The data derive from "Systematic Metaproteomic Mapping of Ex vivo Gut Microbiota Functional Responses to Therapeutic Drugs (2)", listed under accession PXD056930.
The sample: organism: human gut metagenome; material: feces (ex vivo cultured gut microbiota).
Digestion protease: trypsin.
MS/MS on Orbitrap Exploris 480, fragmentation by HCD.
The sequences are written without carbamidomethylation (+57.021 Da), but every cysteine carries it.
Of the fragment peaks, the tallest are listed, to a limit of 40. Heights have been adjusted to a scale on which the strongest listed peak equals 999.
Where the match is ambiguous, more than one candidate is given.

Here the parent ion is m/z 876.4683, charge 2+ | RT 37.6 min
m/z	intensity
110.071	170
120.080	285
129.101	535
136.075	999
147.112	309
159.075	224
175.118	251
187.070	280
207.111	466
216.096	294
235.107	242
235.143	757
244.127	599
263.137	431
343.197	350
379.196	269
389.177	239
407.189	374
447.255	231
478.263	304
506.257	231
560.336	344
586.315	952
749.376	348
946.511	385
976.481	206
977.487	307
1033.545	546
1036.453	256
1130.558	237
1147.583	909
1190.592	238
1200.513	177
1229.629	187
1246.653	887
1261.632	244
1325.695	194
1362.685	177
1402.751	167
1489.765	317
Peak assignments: no assignments
Possible peptides: unassigned